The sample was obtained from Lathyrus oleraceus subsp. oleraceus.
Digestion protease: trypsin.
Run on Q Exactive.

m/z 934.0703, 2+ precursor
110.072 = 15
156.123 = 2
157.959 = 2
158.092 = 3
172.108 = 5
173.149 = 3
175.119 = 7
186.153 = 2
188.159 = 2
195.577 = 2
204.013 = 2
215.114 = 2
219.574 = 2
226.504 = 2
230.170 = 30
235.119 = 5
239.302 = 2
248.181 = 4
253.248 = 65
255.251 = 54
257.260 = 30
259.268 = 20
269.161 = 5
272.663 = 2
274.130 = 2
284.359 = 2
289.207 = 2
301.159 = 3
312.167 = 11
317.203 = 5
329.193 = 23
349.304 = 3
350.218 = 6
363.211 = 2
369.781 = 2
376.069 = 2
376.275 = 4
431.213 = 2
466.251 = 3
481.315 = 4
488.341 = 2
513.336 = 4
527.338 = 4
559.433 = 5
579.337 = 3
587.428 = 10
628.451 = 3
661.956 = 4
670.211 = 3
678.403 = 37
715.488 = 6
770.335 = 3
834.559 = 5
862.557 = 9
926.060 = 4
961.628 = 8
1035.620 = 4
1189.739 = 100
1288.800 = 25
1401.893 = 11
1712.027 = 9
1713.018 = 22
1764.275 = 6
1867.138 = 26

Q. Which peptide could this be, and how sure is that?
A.
  [TMT6plex]-K[TMT6plex]QFVIDVLHPGR [99%]

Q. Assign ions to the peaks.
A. {"imm. H": 110.072, "y1-NH3": 158.092, "y1": 175.119, "y2-NH3": 215.114, "whole tag": 230.170, "internal HP": 235.119, "y3-NH3": 312.167, "y3": 329.193, "internal VLH": 350.218, "y4": 466.251, "a1": 559.433, "y5": 579.337, "b1": 587.428, "y6": 678.403, "b2": 715.488, "a3": 834.559, "b3": 862.557, "b4": 961.628, "b6": 1189.739, "b7": 1288.800, "b8": 1401.893, "precursor": 1867.138}

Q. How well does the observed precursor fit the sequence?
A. Referenced to the computed m/z of 934.0695, the error is +0.8 ppm.